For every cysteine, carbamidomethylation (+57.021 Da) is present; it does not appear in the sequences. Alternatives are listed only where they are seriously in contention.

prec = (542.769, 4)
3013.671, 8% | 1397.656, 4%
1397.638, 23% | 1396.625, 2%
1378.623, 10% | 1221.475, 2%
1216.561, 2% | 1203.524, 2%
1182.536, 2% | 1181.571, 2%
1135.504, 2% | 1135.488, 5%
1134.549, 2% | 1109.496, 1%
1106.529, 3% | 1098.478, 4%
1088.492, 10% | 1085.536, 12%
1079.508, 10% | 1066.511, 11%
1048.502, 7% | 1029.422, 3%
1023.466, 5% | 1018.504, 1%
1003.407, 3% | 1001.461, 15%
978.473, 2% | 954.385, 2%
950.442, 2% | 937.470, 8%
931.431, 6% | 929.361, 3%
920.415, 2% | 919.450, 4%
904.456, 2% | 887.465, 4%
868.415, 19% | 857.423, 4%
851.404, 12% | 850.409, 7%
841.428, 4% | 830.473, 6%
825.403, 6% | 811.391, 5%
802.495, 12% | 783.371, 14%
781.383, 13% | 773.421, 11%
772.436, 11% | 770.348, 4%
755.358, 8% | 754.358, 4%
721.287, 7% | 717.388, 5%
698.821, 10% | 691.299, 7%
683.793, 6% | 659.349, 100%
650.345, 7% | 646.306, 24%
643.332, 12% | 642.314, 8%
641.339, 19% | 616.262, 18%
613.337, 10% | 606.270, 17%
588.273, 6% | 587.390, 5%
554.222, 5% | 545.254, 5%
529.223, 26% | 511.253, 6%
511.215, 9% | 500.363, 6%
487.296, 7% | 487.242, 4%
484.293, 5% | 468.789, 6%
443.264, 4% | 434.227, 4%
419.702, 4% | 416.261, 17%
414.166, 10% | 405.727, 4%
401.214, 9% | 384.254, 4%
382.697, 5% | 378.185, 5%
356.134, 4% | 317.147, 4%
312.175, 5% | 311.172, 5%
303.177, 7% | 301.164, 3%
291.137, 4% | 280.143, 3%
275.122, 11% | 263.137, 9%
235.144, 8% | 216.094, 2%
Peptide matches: {"VYIHHMSPTGGTDIN(deam)GALQR": "probable, 90%"}
Mods: deamidation on N15; Elemental formula: C93H146N28O30S; Explained intensity: 39%; Bonds covered: 11 of 19; Source protein: Inter-alpha-trypsin inhibitor heavy chain H5 (ITIH5, Q86UX2); Position in protein: 360-379; Order taken from the database: V1-Y2, I3-H5, P8-T9, G10-T12, N15-G16, Q19-R20
Annotated peaks: 235.14 (a(2)) | 263.14 (b(2)) | 303.18 (y(2)) | 317.15 (int. TGGT) | 416.26 (y(3)) | 487.30 (y(4)) | 529.22 (int. PTGGTD) | 642.31 (y(6)-NH3) | 650.35 (b(5)) | 659.35 (y(6)) | 698.82 (b(13)(2+)) | 755.36 (b(14)(2+)) | 772.44 (y(7)) | 781.38 (b(6)) | 850.41 (b(7)-H2O) | 868.42 (b(7)) | 887.47 (y(8)) | 1048.50 (b(9)-H2O) | 1066.51 (b(9)) | 1085.54 (y(11)-NH3) | 1378.62 (b(13)-H2O) | 1396.63 (b(13))

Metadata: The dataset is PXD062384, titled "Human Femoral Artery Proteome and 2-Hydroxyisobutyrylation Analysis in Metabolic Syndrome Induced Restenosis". Sample: Homo sapiens. The study examines how metabolic syndrome relates to restenosis after stenting in peripheral arterial disease, profiling the proteome and lysine 2-hydroxyisobutyrylation (Khib) in human femoral artery tissue. Whole-proteome and Khib-modified peptide analyses were performed on restenotic vessels from patients with and without metabolic syndrome. enzyme=trypsin. Instrument | timsTOF Pro. Peaks come from MaxQuant's processed lists, in which most multiply charged fragments are given as 1+.